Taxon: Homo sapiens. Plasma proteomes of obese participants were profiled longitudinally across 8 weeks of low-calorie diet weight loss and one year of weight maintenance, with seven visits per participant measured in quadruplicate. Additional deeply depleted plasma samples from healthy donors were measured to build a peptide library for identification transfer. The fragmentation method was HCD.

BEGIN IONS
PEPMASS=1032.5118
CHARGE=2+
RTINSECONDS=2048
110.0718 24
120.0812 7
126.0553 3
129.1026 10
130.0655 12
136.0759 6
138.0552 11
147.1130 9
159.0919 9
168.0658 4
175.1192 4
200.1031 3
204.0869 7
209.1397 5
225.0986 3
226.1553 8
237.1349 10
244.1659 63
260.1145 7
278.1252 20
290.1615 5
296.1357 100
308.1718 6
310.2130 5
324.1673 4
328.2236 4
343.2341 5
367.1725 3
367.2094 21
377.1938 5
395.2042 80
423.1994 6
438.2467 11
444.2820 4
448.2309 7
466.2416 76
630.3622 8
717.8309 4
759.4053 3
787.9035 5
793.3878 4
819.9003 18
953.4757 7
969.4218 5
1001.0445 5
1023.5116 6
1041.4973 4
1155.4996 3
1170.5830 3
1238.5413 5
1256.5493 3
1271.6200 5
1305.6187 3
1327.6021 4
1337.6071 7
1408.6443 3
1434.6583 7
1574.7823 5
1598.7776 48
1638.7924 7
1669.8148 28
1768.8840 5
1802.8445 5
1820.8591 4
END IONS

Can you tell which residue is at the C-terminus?
Lysine, i.e. K.

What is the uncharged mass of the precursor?
Subtract 1.00728 from the m/z and multiply the result by 2: 2063.009 Da.

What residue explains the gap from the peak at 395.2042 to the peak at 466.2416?
Subtraction gives 71.0374, which matches the residue mass of alanine (A) (71.0371).

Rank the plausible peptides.
ASHVAPTETFTYEWTVPK (confidence 0.99)

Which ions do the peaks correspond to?
110.07  immonium H
120.08  immonium F
129.10  y1-H2O
136.08  immonium Y
147.11  y1
159.09  immonium W
209.14  internal-HV-CO
225.10  internal-SH
226.16  y2-H2O
237.13  internal-HV
244.17  y2
278.13  b3-H2O
296.14  b3
308.17  internal-HVA
324.17  internal-SHV
343.23  y3
367.21  a4
377.19  b4-H2O
395.20  b4
438.25  a5
444.28  y4
448.23  b5-H2O
466.24  b5
630.36  y5
717.83  b13++
759.41  y6
793.39  b8
953.48  y16++
1023.51  y8
1041.50  b10
1170.58  y9
1305.62  b12
1434.66  b13
1598.78  y13
1669.81  y14
1768.88  y15
1802.84  b16-H2O
1820.86  b16

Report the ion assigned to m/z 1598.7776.
The ion observed at m/z 1598.7776 is y13. It represents the last 13 residues (PTETFTYEWTVPK), charge 1+.

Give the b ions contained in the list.
b3, b4, b5, b8, b10, b12, b13 and b16.

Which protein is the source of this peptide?
Ceruloplasmin (CP, P00450), residues 506 to 523.